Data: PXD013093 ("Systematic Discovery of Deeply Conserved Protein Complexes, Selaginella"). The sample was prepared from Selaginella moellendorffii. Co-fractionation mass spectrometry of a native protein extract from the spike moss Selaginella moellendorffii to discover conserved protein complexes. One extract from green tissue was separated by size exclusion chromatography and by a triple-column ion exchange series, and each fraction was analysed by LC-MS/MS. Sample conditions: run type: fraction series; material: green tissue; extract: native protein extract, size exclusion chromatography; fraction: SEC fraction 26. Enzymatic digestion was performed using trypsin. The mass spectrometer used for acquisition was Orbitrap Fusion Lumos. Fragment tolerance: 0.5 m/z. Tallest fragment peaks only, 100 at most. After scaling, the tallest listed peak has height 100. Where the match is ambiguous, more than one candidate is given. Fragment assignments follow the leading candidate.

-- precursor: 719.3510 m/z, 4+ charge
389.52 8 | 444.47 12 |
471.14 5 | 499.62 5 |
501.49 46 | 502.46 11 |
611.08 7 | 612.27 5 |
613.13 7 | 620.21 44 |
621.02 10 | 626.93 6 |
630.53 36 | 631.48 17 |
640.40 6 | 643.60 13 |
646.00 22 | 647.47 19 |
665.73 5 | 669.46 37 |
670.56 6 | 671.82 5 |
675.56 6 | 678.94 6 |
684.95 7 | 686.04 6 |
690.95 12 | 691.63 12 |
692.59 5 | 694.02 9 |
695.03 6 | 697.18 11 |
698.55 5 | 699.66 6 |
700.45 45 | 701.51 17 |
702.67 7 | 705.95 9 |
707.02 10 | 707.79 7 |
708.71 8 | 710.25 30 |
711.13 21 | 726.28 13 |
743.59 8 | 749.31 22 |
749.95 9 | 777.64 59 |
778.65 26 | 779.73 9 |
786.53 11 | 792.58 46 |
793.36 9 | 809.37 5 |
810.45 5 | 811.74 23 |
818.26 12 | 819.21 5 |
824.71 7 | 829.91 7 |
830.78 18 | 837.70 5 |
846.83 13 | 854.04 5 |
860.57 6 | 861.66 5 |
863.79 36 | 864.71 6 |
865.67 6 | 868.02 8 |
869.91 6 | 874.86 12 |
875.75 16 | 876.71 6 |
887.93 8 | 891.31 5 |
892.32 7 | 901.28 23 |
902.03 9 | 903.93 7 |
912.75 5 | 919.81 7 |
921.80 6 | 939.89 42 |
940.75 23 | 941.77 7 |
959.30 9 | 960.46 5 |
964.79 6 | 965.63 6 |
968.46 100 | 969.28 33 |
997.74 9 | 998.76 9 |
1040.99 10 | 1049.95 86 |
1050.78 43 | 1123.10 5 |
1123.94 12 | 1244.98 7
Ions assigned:
m/z 1049.95: b19^2
m/z 777.64: y7
m/z 501.49: y5
m/z 700.45: b19^3
m/z 620.21: b10^2
m/z 939.89: b17^2
m/z 630.53: y6
m/z 778.65: y7 iso1
m/z 646.00: b18^3
m/z 749.31: b20^3
m/z 631.48: y6 iso1
m/z 726.28: b12^2
m/z 846.83: b15^2
m/z 444.47: y4
m/z 502.46: y5 iso1
m/z 997.74: y9
m/z 959.30: b18-18^2
Proposed sequence: IHTASVYFYRPDPSGGEGYFEGGVLR
Assignment confidence: 99%
PTMs: none
Elemental formula: C132H188N34O39
Matched intensity: 34%
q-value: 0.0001
Observed mass: 2873.375 Da
Stretches of unproven order: I1-R10, P11-D12, P13-G15, G16-E17, G23-R26